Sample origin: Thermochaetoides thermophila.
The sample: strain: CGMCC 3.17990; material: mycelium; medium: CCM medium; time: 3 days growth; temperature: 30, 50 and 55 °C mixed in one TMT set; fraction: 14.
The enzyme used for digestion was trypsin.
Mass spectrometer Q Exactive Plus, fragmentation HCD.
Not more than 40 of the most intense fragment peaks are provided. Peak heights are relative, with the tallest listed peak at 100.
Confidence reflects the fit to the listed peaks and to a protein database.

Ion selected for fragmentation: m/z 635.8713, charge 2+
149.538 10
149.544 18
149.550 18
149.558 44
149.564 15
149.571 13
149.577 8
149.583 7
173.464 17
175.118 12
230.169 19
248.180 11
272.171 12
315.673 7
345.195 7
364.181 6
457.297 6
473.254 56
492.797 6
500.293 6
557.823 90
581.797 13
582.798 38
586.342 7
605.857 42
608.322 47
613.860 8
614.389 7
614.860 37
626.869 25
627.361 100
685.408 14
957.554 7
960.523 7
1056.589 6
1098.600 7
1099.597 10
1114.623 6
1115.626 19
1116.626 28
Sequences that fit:
* (+229.16)-GGIVETGRPR, probability 90%
Modifications: a TMT 6/10/11-plex tag on the N-terminus
Elemental formula: C51[13C]4H96N17[15N]O16
Error: -6.0 ppm
Bonds covered: 4 of 9
Protein match: ATPase-like protein (CTHT_0069260, G0SHA0)
Location: 1473-1482
Species: Chaetomium thermophilum
Peak assignments: 175.118 y1 | 272.171 y2 | 586.342 y5 | 457.297 b3 | 685.408 b5 | 500.293 b8^2+ | 626.869 p-18^2+ | 627.361 p-17^2+ | 230.169 tag ion